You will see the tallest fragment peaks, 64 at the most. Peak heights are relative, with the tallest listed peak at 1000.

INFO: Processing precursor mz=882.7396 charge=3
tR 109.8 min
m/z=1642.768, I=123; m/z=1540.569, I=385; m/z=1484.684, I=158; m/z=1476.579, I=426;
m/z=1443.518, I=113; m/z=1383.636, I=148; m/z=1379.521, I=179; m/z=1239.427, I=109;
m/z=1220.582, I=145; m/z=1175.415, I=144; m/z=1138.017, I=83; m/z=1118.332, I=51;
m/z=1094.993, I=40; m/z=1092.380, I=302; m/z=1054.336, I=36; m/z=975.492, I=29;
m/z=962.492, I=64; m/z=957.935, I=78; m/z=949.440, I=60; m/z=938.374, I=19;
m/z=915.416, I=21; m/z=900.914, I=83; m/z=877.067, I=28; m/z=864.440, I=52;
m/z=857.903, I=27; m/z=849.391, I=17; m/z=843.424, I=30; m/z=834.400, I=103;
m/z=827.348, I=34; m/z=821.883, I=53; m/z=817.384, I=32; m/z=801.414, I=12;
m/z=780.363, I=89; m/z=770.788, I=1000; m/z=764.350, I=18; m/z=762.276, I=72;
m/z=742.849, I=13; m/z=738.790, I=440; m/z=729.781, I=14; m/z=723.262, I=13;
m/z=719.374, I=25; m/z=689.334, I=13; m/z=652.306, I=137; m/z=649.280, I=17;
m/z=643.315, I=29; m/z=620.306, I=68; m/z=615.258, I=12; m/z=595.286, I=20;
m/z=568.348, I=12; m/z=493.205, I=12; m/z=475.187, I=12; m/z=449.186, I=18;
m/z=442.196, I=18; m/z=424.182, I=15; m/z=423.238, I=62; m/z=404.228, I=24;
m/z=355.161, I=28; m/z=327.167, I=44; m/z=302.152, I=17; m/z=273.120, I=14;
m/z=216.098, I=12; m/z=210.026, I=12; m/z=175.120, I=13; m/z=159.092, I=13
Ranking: {"QSGVSSWNSAGTTYEEKDVSEWAK": 0.99}
Mods: none; Chemical formula: C114H168N30O43; Theoretical neutral mass: 2645.1882 Da; Intensity explained: 25%; Bonds covered: 14 of 23; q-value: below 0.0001; From protein: peptidylprolyl isomerase (BN1205_099250, B6K996); Observed mass: 2645.197 Da
Annotated peaks:
ion	m/z
imm. W	159.09
b2	216.10
b3	273.12
b4-NH3	355.16
y3	404.23
b5-NH3	442.20
y5	620.31
y6	719.37
y12²⁺	742.85
y7-NH3	817.38
y14²⁺	821.88
y7	834.40
precursor-NH3³⁺	877.07
y16²⁺	900.91
y17-NH3²⁺	949.44
y17²⁺	957.94
y8	962.49
y20²⁺	1138.02
y10	1220.58
y11	1383.64
y12	1484.68
y14	1642.77

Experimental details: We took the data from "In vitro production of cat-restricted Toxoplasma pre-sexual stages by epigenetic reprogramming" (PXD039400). The study's record names Homo sapiens and Toxoplasma gondii RH. The sample: strain: RH AP2XII-1 mAID / AP2XI-2 mAID; material: infected human foreskin fibroblast cells; genotype: AP2XII-1 and AP2XI-2 conditional double knockdown (auxin-inducible degron); treatment: indole-3-acetic acid (AP2 depletion); time: 48 h; medium: DMEM with 10% fetal bovine serum. Proteolytic enzyme: trypsin. Instrument | Q Exactive HF.